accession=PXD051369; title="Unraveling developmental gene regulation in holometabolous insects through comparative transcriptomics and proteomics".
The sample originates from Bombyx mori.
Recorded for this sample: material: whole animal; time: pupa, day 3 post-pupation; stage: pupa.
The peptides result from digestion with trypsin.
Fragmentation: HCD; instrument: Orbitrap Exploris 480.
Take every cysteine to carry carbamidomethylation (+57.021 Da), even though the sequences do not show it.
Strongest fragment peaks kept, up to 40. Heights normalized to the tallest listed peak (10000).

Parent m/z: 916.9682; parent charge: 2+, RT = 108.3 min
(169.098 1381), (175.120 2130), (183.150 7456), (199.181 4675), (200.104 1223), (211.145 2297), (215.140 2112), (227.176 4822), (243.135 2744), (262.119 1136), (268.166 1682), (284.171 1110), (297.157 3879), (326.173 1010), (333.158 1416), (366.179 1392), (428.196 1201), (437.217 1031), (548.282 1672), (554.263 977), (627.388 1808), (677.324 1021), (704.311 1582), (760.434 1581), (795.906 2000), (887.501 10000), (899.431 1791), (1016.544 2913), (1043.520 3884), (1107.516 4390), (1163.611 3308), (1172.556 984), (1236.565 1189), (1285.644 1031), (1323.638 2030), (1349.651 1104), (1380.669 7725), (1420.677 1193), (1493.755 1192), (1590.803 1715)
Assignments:
175.120	y1
183.150	PI-CO internal
211.145	PI internal
215.140	a2
243.135	b2
268.166	PIG internal
428.196	PIGC internal
627.388	y5
704.311	PIGCFE internal
795.906	y13(2+)
887.501	y7
1016.544	y8
1163.611	y9
1323.638	y10
1380.669	y11
1493.755	y12
1590.803	y13
ID: IEPIGCFEPYPEILR [near certain, 99%]
Mods: only the fixed ones | Elemental formula: C85H129N19O24S | Bond coverage: 9 of 14 | Source protein: Hemocytin (P98092) | Protein positions: 1249-1263 | Measured neutral mass: 1831.922 Da | Order not shown by the fragments: I1-E2, P9-Y10, P11-L14
Likely interfering peptide: ILVESFAPAQSAYYTAAFNAQALEPSM[Oxidation]VETYHK [z=4] - b2 227.176, y2 284.171, y4 548.282, y5 677.324, y9 1107.516, y10 1236.565, y11 1349.651, y12 1420.677